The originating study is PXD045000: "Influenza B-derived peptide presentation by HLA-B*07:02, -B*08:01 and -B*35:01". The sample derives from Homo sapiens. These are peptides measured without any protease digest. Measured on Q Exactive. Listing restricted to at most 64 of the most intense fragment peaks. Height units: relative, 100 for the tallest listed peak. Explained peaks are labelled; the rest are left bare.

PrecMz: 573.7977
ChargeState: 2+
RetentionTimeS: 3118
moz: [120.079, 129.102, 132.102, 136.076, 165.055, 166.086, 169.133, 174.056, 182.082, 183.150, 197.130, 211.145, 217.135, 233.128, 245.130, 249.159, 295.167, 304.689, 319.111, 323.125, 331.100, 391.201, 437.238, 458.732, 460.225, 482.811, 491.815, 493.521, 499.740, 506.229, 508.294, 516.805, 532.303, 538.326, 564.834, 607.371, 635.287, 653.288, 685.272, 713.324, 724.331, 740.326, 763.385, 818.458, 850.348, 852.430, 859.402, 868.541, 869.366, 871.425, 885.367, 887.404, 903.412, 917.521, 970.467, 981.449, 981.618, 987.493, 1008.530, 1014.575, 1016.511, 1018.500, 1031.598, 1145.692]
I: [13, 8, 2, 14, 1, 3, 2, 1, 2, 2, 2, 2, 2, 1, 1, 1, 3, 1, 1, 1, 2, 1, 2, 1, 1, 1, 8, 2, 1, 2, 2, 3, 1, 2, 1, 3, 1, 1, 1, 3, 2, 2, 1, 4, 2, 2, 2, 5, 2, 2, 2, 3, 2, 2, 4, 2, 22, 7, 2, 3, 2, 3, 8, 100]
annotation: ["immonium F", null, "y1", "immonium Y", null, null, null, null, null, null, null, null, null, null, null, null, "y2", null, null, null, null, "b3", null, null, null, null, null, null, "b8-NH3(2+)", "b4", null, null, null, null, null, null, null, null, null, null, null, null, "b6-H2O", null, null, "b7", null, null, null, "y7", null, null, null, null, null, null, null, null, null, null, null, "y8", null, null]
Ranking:
  KFDDKFAYL (firm)
Elemental formula: C56H79N11O15 | Mass error: +4.5 ppm | Protein: Cytochrome P450 7B1 (CYP7B1, O75881) | Taxon: Homo sapiens | Residues the ladder does not order: K5-A7